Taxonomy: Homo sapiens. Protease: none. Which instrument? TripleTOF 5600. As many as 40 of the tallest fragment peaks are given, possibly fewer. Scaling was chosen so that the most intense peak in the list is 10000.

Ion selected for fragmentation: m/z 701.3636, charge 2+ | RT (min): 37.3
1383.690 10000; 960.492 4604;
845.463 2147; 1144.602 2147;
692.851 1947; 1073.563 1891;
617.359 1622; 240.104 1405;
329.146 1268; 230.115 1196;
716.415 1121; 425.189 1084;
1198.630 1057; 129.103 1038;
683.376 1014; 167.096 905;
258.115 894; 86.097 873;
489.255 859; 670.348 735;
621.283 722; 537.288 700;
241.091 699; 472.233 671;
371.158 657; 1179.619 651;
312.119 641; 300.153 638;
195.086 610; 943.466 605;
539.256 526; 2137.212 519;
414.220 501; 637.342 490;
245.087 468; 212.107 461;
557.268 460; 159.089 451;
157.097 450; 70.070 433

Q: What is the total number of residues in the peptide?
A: Peptide length = 11 residues.

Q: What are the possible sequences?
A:
1. QEAIDEVKRQW (very strong, 99%)

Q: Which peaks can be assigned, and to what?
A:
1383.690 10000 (unknown); 960.492 4604 (y7);
845.463 2147 (y6); 1144.602 2147 (y9);
692.851 1947 (precursor-NH3²⁺); 1073.563 1891 (y8);
617.359 1622 (y4); 240.104 1405 (unknown);
329.146 1268 (b3); 230.115 1196 (a2);
716.415 1121 (y5); 425.189 1084 (unknown);
1198.630 1057 (unknown); 129.103 1038 (unknown);
683.376 1014 (unknown); 167.096 905 (unknown);
258.115 894 (unknown); 86.097 873 (imm L/I);
489.255 859 (y3); 670.348 735 (unknown);
621.283 722 (unknown); 537.288 700 (y8²⁺);
241.091 699 (unknown); 472.233 671 (y3-NH3);
371.158 657 (unknown); 1179.619 651 (b10-H2O);
312.119 641 (b3-NH3); 300.153 638 (int(AID));
195.086 610 (unknown); 943.466 605 (y7-NH3);
539.256 526 (b5-H2O); 2137.212 519 (unknown);
414.220 501 (unknown); 637.342 490 (y10²⁺);
245.087 468 (unknown); 212.107 461 (unknown);
557.268 460 (unknown); 159.089 451 (imm W);
157.097 450 (unknown); 70.070 433 (unknown)